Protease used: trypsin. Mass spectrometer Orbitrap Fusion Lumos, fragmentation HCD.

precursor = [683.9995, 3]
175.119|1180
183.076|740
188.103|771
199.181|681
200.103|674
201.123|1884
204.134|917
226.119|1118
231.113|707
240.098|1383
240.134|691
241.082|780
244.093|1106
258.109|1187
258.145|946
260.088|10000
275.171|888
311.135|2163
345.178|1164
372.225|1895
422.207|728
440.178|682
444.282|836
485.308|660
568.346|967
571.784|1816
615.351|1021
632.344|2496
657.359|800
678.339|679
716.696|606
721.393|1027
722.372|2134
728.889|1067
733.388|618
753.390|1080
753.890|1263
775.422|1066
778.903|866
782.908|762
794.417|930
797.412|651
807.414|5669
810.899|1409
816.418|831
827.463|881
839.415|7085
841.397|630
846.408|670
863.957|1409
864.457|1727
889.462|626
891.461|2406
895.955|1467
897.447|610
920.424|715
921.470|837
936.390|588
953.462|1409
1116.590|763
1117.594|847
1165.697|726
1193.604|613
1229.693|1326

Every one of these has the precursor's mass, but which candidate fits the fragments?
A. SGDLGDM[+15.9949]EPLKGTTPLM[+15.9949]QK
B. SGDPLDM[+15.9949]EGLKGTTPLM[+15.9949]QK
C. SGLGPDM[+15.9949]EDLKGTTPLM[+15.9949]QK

The answer is A, SGDLGDM[+15.9949]EPLKGTTPLM[+15.9949]QK. Count of matched b and y ions: 13 for A, 8 for B and 7 for C.

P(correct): 0.99
Matched peaks: 260.088 is b3; 839.415 is y15²⁺; 807.414 is y15-CH4SO²⁺; 632.344 is y5; 891.461 is y8; 864.457 is y16-CH4SO²⁺ isotope; 895.955 is y16²⁺; 810.899 is y14²⁺; 863.957 is y16-CH4SO²⁺; 953.462 is y17²⁺; 1229.693 is y11; 753.890 is y13²⁺ isotope; 753.390 is y13²⁺; 721.393 is y13-CH4SO²⁺; 615.351 is y11²⁺; 568.346 is y5-CH4SO; 258.145 is y2-NH3; 275.171 is y2; 827.463 is y8-CH4SO; 778.903 is y14-CH4SO²⁺; 921.470 is y17-CH4SO²⁺; 422.207 is y3; 1165.697 is y11-CH4SO; 733.388 is y6
Probably mixed in: EAQELSQNSAIKQDAQSLHGDIPQK, charge 4, m/z 684.60; its peaks: 372.225 is y3; 485.308 is y4; 657.359 is y6; 794.417 is y7